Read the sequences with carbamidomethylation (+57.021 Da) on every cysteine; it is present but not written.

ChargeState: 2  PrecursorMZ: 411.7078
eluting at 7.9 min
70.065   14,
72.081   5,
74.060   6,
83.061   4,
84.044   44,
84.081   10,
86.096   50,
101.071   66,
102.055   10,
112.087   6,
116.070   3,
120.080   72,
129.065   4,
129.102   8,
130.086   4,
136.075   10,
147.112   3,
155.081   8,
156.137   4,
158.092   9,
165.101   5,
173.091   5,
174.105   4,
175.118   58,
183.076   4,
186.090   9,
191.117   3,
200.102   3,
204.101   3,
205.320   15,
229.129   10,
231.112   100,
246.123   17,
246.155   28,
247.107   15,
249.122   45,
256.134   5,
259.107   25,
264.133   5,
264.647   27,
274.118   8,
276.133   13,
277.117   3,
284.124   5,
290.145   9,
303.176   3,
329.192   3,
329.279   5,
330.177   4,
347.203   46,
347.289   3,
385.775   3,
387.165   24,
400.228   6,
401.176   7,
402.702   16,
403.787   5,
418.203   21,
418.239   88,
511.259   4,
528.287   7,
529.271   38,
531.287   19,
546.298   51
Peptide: EFQATAR (secure, 99%)
Modifications: none; Chemical formula: C35H55N11O12; Theoretical neutral mass: 821.4032 Da; Protein: Medium-chain specific acyl-CoA dehydrogenase, mitochondrial (Acadm, P45952); Residues: 47-53; Precursor neutral mass: 821.401 Da; Residues the ladder does not order: E1-F2
Interpreted peaks:
m/z 175.118: y(1)
m/z 246.155: y(2)
m/z 347.203: y(3)
m/z 418.239: y(4)
m/z 546.298: y(5)
m/z 277.117: b(2)
m/z 158.092: y(1)-NH3
m/z 229.129: y(2)-NH3
m/z 329.192: y(3)-H2O
m/z 330.177: y(3)-NH3
m/z 400.228: y(4)-H2O
m/z 528.287: y(5)-H2O
m/z 529.271: y(5)-NH3
m/z 264.647: y(5)-H2O^2+
m/z 259.107: b(2)-H2O
m/z 387.165: b(3)-H2O
m/z 102.055: a(1)
m/z 249.122: a(2)
m/z 402.702: precursor-H2O^2+
m/z 155.081: internal AT-H2O
m/z 173.091: internal AT
m/z 200.102: internal QA
m/z 276.133: internal FQ
m/z 74.060: imm T
m/z 84.044: imm E-H2O
m/z 101.071: imm Q
m/z 112.087: imm R-NH3
m/z 120.080: imm F

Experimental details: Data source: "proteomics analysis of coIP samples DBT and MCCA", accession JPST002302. The sample was sourced from Mus musculus. The sample: genotype: wild type; treatment: anti-DBT antibody pull-down. Digestion of the proteins employed trypsin. Mass spectrometer Q Exactive, fragmentation HCD.